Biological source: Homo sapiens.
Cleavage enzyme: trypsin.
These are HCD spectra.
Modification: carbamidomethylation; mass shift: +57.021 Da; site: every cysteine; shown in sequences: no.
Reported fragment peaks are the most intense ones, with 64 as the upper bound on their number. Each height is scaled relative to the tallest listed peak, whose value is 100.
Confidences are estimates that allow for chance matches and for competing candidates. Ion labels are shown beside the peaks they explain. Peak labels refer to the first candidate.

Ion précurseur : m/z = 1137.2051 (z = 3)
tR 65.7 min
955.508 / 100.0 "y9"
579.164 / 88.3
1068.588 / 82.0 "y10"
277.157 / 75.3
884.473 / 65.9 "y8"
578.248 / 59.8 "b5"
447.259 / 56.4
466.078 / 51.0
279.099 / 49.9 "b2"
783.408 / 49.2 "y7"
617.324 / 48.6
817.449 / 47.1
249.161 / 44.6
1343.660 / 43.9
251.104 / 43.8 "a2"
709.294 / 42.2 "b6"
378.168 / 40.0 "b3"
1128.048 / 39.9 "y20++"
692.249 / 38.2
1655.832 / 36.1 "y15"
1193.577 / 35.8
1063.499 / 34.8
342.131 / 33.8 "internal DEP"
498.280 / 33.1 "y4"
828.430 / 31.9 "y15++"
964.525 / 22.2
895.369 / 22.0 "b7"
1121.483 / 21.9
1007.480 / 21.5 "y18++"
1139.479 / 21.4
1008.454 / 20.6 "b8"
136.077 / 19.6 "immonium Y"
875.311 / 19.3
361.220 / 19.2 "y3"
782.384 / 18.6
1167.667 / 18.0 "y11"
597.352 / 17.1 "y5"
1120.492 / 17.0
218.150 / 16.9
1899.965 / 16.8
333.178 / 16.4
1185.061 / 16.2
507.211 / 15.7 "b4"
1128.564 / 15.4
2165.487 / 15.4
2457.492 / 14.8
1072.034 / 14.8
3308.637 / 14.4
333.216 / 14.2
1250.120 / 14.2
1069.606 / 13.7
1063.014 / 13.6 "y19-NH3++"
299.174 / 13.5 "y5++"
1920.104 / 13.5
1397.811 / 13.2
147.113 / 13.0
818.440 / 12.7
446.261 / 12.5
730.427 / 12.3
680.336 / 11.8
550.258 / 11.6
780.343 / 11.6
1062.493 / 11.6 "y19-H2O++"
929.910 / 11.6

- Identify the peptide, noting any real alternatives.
  1. DYVEAMWLM[+15.9949]LQNDEPEDFVIATGEVHSVR - high, 95%

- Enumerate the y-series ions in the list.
  y3, y4, y5, y7, y8, y9, y10, y11, y15, y18 and y20.

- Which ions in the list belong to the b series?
  b2, b3, b4, b5, b6, b7 and b8.

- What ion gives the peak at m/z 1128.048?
  The signal at m/z 1128.048 is annotated y20++: the last 20 residues (LQNDEPEDFVIATGEVHSVR), charge 2+.